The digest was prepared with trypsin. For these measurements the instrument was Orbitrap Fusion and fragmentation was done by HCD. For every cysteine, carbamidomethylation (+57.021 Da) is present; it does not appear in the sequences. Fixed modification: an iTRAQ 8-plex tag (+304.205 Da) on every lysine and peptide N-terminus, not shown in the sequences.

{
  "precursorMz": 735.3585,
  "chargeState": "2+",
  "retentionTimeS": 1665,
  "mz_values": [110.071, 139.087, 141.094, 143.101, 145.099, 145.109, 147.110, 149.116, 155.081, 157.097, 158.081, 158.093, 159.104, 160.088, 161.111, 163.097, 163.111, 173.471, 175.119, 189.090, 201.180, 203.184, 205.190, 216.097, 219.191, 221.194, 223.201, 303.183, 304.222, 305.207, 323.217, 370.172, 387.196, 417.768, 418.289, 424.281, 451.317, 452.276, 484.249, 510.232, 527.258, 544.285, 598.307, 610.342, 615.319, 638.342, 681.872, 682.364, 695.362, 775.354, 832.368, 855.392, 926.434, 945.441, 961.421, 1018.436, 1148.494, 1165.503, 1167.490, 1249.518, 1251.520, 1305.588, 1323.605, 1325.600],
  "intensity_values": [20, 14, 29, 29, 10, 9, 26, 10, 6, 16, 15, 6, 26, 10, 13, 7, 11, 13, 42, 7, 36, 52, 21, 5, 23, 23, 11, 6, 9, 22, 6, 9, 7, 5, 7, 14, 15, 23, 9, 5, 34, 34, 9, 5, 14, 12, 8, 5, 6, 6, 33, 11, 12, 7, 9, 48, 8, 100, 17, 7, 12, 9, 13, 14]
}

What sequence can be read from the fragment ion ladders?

At charge 2+, a precursor m/z of 735.3585 gives a neutral mass of 1468.702 Da.

From a start of water plus a proton (19.018), the y ions read from the C-terminal end:
y1 175.119: +156.101 = R
y2 303.183: +128.064 = Q
y(n) 544.285: +241.102 = an open gap
y(n) 615.319: +71.034 = A
y(n) 775.354: +160.035 = C(+57.02)
y(n) 832.368: +57.014 = G
y(n) 961.421: +129.053 = E
y(n) 1018.436: +57.015 = G
The last y ion falls 451.27 short of MH+, which corresponds to F with the terminal +304.21

b series, reading in from the N-terminus, initial value a proton (1.007):
b1 452.276: +451.269 = F with the terminal +304.21
b(n) 638.342: +186.066 = a gap that could be W, or A + D, or E + G
b(n) 695.362: +57.020 = G
b(n) 855.392: +160.030 = C(+57.02)
b(n) 926.434: +71.042 = A

That gives FGEGCA[gap 241.102]QR; these steps do not settle the rest.

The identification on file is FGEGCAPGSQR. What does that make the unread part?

241.102 Da is PGS, whose residues add up to 241.106.
Whole peptide: calculated 1468.704 Da, measured 1468.702.

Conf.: 99%
Fragment matches: 158.093 [y1-NH3] | 175.119 [y1] | 303.183 [y2] | 370.172 [int. PGSQ] | 424.281 [a1] | 452.276 [b1] | 527.258 [y5-NH3] | 544.285 [y5] | 610.342 [a3] | 615.319 [y6] | 638.342 [b3] | 695.362 [b4] | 775.354 [y7] | 832.368 [y8] | 855.392 [b5] | 926.434 [b6] | 961.421 [y9] | 1018.436 [y10]